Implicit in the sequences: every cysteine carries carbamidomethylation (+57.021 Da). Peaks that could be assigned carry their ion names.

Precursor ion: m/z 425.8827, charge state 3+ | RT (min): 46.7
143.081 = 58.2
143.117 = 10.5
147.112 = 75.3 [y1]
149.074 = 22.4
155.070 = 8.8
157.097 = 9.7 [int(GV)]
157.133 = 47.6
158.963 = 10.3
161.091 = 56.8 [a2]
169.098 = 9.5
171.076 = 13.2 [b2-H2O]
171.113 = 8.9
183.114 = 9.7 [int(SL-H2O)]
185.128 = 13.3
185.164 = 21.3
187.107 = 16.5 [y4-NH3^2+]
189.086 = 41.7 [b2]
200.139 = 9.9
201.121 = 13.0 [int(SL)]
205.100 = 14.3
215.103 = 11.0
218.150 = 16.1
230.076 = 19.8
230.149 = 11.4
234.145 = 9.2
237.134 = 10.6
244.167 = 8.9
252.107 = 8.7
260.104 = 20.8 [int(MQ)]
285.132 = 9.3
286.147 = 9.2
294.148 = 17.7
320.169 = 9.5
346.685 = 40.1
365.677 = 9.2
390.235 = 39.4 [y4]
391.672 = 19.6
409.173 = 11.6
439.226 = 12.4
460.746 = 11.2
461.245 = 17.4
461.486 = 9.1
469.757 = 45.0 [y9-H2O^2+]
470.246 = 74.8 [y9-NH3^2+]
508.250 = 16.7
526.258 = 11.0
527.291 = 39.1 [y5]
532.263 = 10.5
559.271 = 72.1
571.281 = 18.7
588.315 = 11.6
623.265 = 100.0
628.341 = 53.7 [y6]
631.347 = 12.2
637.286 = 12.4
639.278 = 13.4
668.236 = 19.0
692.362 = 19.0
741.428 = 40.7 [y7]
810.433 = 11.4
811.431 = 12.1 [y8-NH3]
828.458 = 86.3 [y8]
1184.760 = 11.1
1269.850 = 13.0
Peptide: STMQSLTHSGVK
Confidence: almost certain
Modifications: none; Elemental formula: C52H90N16O19S; Theoretical neutral mass: 1274.6289 Da; Precursor error: -2.0 ppm; Share of listed intensity explained: 43%; Protein match: Uncharacterized protein (Bd0718, Q6MPX1); Species: Bdellovibrio bacteriovorus; Neutral mass: 1274.626 Da; Order not fixed by the main ion series: S1-T2, M3-Q4, S9-V11

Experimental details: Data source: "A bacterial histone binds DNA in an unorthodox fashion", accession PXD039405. Conditions of this sample: organism: Bdellovibrio bacteriovorus; material: cells; extract: whole cell extract; method: Q Exactive, HCD, 120 min gradient. The digest was prepared with trypsin. The experiment used HCD for fragmentation.